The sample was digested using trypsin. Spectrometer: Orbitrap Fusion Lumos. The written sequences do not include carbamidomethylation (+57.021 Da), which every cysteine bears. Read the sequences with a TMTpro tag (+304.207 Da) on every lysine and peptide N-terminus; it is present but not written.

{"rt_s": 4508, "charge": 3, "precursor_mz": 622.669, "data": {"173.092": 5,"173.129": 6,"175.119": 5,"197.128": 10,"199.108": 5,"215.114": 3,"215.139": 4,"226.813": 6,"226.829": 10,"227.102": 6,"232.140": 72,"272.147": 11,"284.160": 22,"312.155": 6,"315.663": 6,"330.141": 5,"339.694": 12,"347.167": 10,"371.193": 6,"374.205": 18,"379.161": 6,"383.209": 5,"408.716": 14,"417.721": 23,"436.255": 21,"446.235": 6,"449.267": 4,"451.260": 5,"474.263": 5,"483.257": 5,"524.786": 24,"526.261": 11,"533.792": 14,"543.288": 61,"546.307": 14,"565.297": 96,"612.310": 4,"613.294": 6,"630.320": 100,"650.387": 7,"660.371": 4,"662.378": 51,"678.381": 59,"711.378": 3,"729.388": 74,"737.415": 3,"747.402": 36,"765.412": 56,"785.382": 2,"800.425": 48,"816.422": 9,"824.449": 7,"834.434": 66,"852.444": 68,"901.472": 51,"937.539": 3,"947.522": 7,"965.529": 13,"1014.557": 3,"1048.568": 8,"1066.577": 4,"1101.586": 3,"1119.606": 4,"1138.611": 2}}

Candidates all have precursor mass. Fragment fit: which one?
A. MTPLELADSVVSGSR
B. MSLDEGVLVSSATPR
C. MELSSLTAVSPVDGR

C, sequence MELSSLTAVSPVDGR. Matching b and y ions: 2 for A, 2 for B and 20 for C.

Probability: 0.99
Marked peaks: 630.320 y6; 565.297 b2; 729.388 y7; 232.140 y2; 852.444 b5; 834.434 b5-H2O; 543.288 y5; 678.381 b3; 765.412 b4; 901.472 y9; 800.425 y8; 747.402 b4-H2O; 284.160 VSP internal; 436.255 b1; 965.529 b6; 272.147 y5 2+; 526.261 y5-NH3; 347.167 y3; 197.128 PV internal; 1048.568 b7-H2O; 824.449 a5; 650.387 a3; 947.522 b6-H2O; 613.294 y6-NH3; 312.155 PVD internal; 315.663 y6 2+; 446.235 y4; 173.092 TA internal; 175.119 y1; 330.141 y3-NH3; 215.139 LT internal; 612.310 y6-H2O; 1066.577 b7; 660.371 b3-H2O; 1119.606 b8-H2O; 1014.557 y10; 215.114 y2-NH3; 937.539 a6; 1101.586 y11; 737.415 a4; 711.378 y7-H2O